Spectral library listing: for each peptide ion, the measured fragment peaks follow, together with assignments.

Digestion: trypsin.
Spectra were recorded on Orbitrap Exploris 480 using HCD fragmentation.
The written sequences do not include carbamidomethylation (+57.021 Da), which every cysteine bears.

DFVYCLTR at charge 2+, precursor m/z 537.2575
1. 120.0816[167] imm. F
2. 126.1396[11]
3. 127.9796[12]
4. 130.0665[15]
5. 133.0442[19] imm. C(cam)
6. 133.3335[13]
7. 134.4843[12]
8. 136.0765[128] imm. Y
9. 141.1946[12]
10. 146.0518[15]
11. 150.5787[12]
12. 159.0930[13]
13. 166.4377[13]
14. 175.0882[57]
15. 175.1201[97] y1
16. 181.0989[22]
17. 190.0878[26]
18. 194.3729[12]
19. 198.1250[17]
20. 201.0883[22]
21. 209.1418[17]
22. 217.0988[40]
23. 219.1508[31]
24. 235.1091[999] a2
25. 235.1462[59]
26. 249.1265[15]
27. 259.1422[25] y2-NH3
28. 263.1042[442] b2
29. 274.1237[17] int. CL
30. 276.1688[61] y2
31. 289.0050[27]
32. 289.4965[39]
33. 308.9388[15]
34. 316.1682[19]
35. 324.1033[61] int. YC
36. 346.1766[23]
37. 356.6793[36] y5^2
38. 362.1738[52] b3
39. 365.0027[13]
40. 372.2278[48] y3-NH3
41. 372.7466[13]
42. 375.9247[13]
43. 385.9940[17]
44. 389.2528[73] y3
45. 423.1720[29] int. VYC
46. 532.2596[38] y4-NH3
47. 535.5820[18]
48. 549.2856[320] y4
49. 549.3367[24]
50. 621.3387[23]
51. 650.3247[16]
52. 695.3250[29] y5-NH3
53. 712.3496[957] y5
54. 713.4281[25]
55. 739.4208[21]
56. 761.4276[14]
57. 811.4177[453] y6
58. 857.3576[12]
59. 941.4670[20] y7-NH3
60. 968.4713[23]
Confidence in the match: very strong, 99%

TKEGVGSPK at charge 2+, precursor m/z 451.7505
1. 129.1033[999] y1-H2O
2. 130.0873[13] y1-NH3
3. 139.0875[11]
4. 147.1138[42] y1
5. 155.0826[11]
6. 155.1191[10]
7. 157.0981[11] int. GV
8. 177.1036[15]
9. 185.1297[28]
10. 186.1248[14]
11. 195.1139[33]
12. 212.1405[61] b2-H2O
13. 213.1246[36] b2-NH3
14. 226.1562[66] y2-H2O
15. 230.1512[145] b2
16. 240.1356[26]
17. 244.1670[330] y2
18. 268.1303[13] int. EGV-H2O
19. 286.1413[41] int. EGV
20. 331.1994[36] y3
21. 341.1837[26] b3-H2O
22. 343.1624[11] int. EGVG
23. 359.1946[65] b3
24. 370.2106[44] y4-H2O
25. 383.7092[10]
26. 388.2211[64] y4
27. 392.2236[14] y8-H2O^2
28. 392.7160[37] y8-NH3^2
29. 394.1749[13]
30. 401.2289[123] y8^2
31. 402.2005[11]
32. 412.1856[28]
33. 430.1959[22]
34. 442.7477[52] precursor-H2O^2
35. 487.2904[36] y5
36. 526.3008[25] y6-H2O
37. 544.3126[243] y6
38. 558.2938[15]
39. 637.3356[28]
40. 641.3287[18] b7-H2O
41. 655.3453[183] y7-H2O
42. 659.3387[23] b7
43. 673.3560[626] y7
44. 801.4518[30] y8
Confidence in the match: very strong, 99%